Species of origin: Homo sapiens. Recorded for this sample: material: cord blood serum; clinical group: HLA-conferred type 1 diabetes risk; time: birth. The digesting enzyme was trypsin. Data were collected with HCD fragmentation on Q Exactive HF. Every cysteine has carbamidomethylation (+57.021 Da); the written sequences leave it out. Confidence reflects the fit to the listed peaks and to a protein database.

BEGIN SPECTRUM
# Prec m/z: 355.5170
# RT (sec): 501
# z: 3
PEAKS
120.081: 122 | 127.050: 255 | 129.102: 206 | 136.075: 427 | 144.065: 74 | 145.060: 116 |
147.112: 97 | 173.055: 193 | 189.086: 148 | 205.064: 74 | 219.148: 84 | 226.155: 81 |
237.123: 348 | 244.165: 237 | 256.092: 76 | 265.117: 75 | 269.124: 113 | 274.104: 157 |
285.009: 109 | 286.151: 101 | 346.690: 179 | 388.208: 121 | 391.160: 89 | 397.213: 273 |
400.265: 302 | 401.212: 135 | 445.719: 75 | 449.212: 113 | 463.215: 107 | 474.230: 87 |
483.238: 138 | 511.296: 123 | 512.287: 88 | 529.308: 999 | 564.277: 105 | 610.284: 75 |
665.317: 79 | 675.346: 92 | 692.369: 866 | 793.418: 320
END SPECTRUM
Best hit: VGDTYERPK - 0.99
PTMs: none; Explained intensity: 79%; Cleavages seen: 7 of 8; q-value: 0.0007; Protein: Fibronectin (FN1, P02751); Order not fixed by the main ion series: G2-D3
Identified fragments: y1 147.112, y2 244.165, y3 400.265, y4 529.308, y5 692.369, y5^2 346.690, y6 793.418, y6^2 397.213, y8^2 483.238, y2-H2O 226.155, y4-H2O 511.296, y4-NH3 512.287, y5-NH3 675.346, y6-H2O^2 388.208, y7-H2O^2 445.719, y8-H2O^2 474.230, a2 129.102, GD-CO internal 145.060, GD internal 173.055, TY-CO internal 237.123, GDT-H2O internal 256.092, TY internal 265.117, GDT internal 274.104, ER internal 286.151, YER internal 449.212, imm. Y 136.075